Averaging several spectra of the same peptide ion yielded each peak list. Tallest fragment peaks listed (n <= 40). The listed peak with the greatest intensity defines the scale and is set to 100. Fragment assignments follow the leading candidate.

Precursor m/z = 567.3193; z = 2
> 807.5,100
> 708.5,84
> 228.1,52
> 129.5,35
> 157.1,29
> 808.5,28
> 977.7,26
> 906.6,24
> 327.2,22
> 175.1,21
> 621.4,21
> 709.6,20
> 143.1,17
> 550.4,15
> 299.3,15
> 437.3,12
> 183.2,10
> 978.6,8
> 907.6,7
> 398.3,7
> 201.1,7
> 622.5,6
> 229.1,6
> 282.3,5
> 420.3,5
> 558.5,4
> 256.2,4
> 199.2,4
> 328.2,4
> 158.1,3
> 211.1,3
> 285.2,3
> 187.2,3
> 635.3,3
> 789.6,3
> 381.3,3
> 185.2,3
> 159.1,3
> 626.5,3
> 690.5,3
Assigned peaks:
| m/z | ion |
|---|---|
| 157.1 | b2 |
| 175.1 | y1 |
| 228.1 | b3 |
| 299.3 | a4 |
| 327.2 | b4 |
| 398.3 | a5 |
| 420.3 | y3-NH3 |
| 437.3 | y3 |
| 550.4 | y4 |
| 558.5 | precursor-H2O²⁺ |
| 621.4 | y5 |
| 622.5 | y5 M+1 |
| 690.5 | y6-H2O |
| 708.5 | y6 |
| 709.6 | y6 M+1 |
| 789.6 | y7-H2O |
| 807.5 | y7 |
| 808.5 | y7 M+1 |
| 906.6 | y8 |
| 907.6 | y8 M+1 |
| 977.7 | y9 |
| 978.6 | y9 M+1 |
Proposed peptide: GVAVVSALFDR - confident
Mods: none | Elemental formula: C51H84N14O15 | Explained intensity: 81%

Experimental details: Sample source (organism): Zea mays. Spectra were acquired by HCD fragmentation. Fragment masses are of low resolution, good to about 0.5 m/z.